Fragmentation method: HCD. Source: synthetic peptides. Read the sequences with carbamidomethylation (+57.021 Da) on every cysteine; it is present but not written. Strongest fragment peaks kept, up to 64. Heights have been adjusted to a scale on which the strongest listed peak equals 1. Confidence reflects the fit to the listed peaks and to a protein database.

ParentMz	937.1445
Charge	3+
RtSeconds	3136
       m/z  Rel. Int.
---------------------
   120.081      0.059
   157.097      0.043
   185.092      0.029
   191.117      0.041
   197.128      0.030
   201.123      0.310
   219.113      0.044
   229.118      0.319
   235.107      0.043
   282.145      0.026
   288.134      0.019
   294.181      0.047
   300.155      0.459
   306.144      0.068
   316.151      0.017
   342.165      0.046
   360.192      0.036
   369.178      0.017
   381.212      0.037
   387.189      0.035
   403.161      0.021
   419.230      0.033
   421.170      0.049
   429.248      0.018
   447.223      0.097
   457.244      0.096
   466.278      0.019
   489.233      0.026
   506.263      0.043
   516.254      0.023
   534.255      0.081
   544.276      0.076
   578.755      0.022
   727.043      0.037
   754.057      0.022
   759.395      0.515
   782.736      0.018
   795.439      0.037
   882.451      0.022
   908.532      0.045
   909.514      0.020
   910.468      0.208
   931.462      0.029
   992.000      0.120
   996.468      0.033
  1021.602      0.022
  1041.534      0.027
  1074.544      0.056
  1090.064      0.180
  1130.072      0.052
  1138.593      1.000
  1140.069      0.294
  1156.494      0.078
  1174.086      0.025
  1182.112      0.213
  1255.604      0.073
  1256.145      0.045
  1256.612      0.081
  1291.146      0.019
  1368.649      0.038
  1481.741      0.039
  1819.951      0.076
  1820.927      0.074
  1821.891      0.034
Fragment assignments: 466.278 y3, 996.468 y8, 1156.494 y9, 578.755 y9^2, 1368.649 y11, 1481.741 y12, 1819.951 y16, 910.468 y16^2, 992.000 y17^2, 1041.534 y18^2, 1090.064 y19^2, 1138.593 y20^2, 1182.112 y21^2, 1291.146 y23^2, 229.118 b2, 300.155 b3, 447.223 b4, 534.255 b5, 1130.072 y20-NH3^2, 282.145 b3-H2O, 201.123 a2, 419.230 a4, 506.263 a5, 931.462 p-NH3^3, 157.097 internal SP-CO, 185.092 internal SP, 191.117 internal AF-CO, 197.128 internal PV, 219.113 internal AF, 235.107 internal FS, 288.134 internal AFS-H2O, 294.181 internal PPV, 306.144 internal AFS, 360.192 internal PVY, 381.212 internal SPPV, 457.244 internal PPVY, 120.081 F immonium
Best hit: DIAFSPPVYPAGILLVCNNCAAYRK
Confidence: very strong, 99%
Close rivals: none in contention
Theoretical neutral mass: 2808.4091 Da; Matched intensity: 70%; Bonds covered: 13 of 24; Order not shown by the fragments: D1-I2, P10-I13, L15-V16, N18-A22, Y23-K25